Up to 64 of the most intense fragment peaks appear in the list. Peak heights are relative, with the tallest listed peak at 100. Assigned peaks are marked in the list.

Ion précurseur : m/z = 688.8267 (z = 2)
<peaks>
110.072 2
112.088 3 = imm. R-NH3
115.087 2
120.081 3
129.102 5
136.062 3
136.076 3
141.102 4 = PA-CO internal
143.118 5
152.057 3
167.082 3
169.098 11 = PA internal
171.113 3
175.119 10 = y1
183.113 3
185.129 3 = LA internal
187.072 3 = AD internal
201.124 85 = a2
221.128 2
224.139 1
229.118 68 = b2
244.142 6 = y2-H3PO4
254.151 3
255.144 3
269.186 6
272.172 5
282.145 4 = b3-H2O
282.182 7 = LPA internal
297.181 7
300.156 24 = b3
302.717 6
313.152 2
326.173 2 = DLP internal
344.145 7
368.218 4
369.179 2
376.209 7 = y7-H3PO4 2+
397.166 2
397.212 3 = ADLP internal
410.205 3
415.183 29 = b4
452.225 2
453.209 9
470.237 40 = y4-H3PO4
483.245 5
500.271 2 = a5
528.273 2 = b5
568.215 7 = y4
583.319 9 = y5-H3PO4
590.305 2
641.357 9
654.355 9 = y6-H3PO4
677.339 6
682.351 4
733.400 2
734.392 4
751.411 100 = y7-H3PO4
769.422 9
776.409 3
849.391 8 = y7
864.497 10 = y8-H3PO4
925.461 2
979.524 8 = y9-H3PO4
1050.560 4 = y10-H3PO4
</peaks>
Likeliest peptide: DLADLPALPES(ph)R
Estimated confidence: very strong
Next best: -
PTMs: phosphorylation on S11
Elemental formula: C56H94N15O23P
Calculated monoisotopic mass: 1375.6385 Da
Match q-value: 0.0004
Stretches of unproven order: D1-L2, P6-L8, P9-S11

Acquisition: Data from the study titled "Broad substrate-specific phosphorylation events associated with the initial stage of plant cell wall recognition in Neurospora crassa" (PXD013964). The analysed material came from Neurospora crassa. Protease used: trypsin. MS used: Q Exactive.